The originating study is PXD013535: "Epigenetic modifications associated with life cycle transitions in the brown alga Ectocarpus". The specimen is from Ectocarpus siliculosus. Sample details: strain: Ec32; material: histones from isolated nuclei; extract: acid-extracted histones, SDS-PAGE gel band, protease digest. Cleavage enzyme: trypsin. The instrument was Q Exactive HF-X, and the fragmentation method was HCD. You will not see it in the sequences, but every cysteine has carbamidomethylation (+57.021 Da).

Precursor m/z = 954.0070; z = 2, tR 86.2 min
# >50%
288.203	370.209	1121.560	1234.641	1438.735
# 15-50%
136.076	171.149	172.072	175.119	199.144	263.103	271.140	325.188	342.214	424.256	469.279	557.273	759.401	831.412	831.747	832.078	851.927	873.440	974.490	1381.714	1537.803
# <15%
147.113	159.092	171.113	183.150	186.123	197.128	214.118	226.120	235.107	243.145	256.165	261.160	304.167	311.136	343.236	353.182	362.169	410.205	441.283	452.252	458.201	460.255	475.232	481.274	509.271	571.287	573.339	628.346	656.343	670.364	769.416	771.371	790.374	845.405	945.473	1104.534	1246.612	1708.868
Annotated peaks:
  175.12 y1+
  288.20 y2+
  460.26 y4+
  573.34 y5+
  759.40 y7+
  873.44 y8+
  974.49 y9+
  1121.56 y10+
  1234.64 y11+
  1381.71 y12+
  1438.74 y13+
  1537.80 y14+
  1708.87 y16+
  199.14 b2+
  256.17 b3+
  370.21 b4+
  469.28 b5+
  1104.53 y10-NH3+
  353.18 b4-NH3+
  452.25 b5-NH3+
  509.27 b6-NH3+
  656.34 b7-NH3+
  171.15 a2+
  342.21 a4+
  441.28 a5+
  171.11 int. LG
  172.07 int. GN
  186.12 int. NV-CO
  214.12 int. NV
  261.16 int. FI
  271.14 int. VGN
  304.17 int. VGF
Proposed peptide: VVGNVGFIFTNGELGDIR
P(correct): 99%
Precursor error: +2.4 ppm
Share of listed intensity explained: 69%
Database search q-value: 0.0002
Protein match: 60S acidic ribosomal protein P0 (Esi_0052_0041, D8LP25)
Location: 45-62
Protein's organism: Ectocarpus siliculosus
Precursor neutral mass: 1905.999 Da